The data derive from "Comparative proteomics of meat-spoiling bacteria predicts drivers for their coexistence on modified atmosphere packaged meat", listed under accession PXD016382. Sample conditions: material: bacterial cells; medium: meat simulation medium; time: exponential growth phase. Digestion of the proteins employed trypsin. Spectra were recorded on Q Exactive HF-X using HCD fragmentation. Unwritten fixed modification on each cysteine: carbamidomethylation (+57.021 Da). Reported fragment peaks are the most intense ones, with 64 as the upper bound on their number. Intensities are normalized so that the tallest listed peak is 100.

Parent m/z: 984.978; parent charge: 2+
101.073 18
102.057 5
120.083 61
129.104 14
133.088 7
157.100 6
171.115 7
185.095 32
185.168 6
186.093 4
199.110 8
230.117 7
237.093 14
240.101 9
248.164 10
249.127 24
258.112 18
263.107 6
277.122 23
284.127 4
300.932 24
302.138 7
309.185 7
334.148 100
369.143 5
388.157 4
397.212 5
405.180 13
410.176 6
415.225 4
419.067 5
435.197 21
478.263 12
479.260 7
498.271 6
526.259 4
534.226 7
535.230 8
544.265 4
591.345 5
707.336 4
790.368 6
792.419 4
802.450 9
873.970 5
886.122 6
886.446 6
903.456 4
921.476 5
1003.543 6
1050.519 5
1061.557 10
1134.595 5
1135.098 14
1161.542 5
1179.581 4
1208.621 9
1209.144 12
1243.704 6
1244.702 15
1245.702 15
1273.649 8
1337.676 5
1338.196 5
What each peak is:
mz,ion
237.09,y2 +SM
334.15,y3 +P
435.20,y4 +T
1161.54,y11
302.14,b3 +ETA
415.23,b4 +L
544.27,b5 +E
707.34,b6 +Y
921.48,b8 +TL
1050.52,b9 +E
284.13,b3-H2O
397.21,b4-H2O
526.26,b5-H2O
790.37,b7-H2O
903.46,b8-H2O
102.06,a1
230.12,internal-GAT
First choice: ETALEYTLEELNGATPSM, good
Elemental formula: C84H133N19O33S
Calculated monoisotopic mass: 1967.9034 Da
Share of listed intensity explained: 29%
Backbone bonds with an ion: 10 of 17
Stretches of unproven order: E1-A3, E10-A14, S17-M18